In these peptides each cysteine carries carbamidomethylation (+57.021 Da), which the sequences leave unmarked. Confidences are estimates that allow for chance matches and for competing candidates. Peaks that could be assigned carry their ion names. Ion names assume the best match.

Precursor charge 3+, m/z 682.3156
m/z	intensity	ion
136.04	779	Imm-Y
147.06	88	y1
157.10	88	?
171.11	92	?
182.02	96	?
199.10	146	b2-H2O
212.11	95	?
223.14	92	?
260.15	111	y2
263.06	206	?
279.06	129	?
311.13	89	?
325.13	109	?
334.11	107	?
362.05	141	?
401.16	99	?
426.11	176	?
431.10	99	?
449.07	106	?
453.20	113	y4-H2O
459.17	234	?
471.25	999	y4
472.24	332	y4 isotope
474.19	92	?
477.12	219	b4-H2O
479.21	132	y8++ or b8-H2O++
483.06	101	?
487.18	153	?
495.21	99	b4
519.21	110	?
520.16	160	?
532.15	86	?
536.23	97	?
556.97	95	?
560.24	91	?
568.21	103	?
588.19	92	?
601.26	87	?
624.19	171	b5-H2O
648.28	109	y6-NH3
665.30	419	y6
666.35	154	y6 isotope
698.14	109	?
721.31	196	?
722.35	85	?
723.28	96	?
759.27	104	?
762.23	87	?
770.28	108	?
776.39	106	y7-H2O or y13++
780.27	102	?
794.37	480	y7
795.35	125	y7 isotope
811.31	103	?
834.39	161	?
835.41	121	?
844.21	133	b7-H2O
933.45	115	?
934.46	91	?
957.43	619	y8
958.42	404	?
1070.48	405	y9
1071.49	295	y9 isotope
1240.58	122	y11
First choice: ESYDM[Oxidation]YGIIYEGHPNLK (prob. 0.99)
Chemical formula: C92H133N21O30S | Cleavages seen: 9 of 16 | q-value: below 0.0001 | Precursor neutral mass: 2043.925 Da | Residues the ladder does not order: E1-D4, M5-Y6, G7-I8, G12-H13, P14-N15

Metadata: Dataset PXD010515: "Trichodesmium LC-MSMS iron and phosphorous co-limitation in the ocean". Material from Trichodesmium erythraeum IMS101 was analysed. The sample: strain: IMS101. Peptides were generated by digestion with trypsin. Note that the instrument was Orbitrap Fusion. Fragment m/z values are accurate only to about 0.5.